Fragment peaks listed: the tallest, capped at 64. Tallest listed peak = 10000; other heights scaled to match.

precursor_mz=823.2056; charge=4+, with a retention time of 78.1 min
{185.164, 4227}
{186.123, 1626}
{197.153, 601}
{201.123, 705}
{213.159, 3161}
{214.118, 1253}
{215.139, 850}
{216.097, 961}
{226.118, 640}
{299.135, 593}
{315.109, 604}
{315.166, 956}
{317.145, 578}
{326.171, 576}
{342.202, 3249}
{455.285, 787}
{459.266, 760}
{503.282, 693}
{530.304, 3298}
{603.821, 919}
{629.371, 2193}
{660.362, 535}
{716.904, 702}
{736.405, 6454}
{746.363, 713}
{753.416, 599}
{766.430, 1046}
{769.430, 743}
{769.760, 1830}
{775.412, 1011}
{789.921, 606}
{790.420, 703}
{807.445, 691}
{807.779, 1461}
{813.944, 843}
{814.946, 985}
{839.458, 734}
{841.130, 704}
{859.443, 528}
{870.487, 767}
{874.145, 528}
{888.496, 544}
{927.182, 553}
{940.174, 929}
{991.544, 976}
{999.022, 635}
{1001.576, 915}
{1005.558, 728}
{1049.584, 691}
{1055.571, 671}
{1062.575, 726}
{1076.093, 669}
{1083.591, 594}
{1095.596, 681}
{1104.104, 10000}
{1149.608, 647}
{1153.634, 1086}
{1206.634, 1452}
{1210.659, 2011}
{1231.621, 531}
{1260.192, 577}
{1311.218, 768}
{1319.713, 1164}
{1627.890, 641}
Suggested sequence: LVELTNTVNVPQEIIH[+57.0215]LIGSGPAAHVAGVAGR [fairly high]
PTMs: carbamidomethylation on H16; Elemental formula: C145H241N43O44; Precursor error: -0.3 ppm; Cleavages seen: 21 of 31; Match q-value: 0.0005; Observed mass: 3288.793 Da; Residues whose order the peaks leave open: L1-V2, T5-N6, E13-I15, P22-A24, G28-R32
Peaks accounted for: y22++ (1104.10), y22+++ (736.41), a2+ (185.16), y6+ (530.30), b3+ (342.20), b2+ (213.16), y7+ (629.37), y24++ (1210.66), y23+++ iso1 (769.76), VN-CO internal (186.12), y24+++ iso1 (807.78), y14+ (1206.63), VN internal (214.12), y15+ (1319.71), y23++ (1153.63), y8+ (766.43), PQEIIH[+57.0215] internal (775.41), y20++ (991.54), TN internal (216.10), NTV internal (315.17), y14++ (603.82), LT internal (215.14), y17++ (813.94), b4+ (455.29), b8+ (870.49), y5+ (459.27), y23+++ (769.43), y11+ (1005.56), y12+ (1062.58), TV internal (201.12), y16++ (716.90), y11++ (503.28), y24+++ (807.45), y22-NH3++ (1095.60), y21++ (1055.57), y13+ (1149.61), PQ internal (226.12), b7-H2O+ (753.42), GSGP internal (299.14), TNT internal (317.15), y25++ (1260.19), y15++ (660.36), y26+++ (874.15)

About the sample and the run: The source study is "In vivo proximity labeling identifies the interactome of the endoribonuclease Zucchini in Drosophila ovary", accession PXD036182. The specimen is from Drosophila melanogaster. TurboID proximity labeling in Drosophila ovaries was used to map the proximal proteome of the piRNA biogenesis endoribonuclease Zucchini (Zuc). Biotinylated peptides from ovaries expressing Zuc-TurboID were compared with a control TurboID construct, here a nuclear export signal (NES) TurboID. The sample: material: ovary; extract: streptavidin-enriched biotinylated peptides. The sample was digested using trypsin. MS/MS on Orbitrap Eclipse, fragmentation by HCD.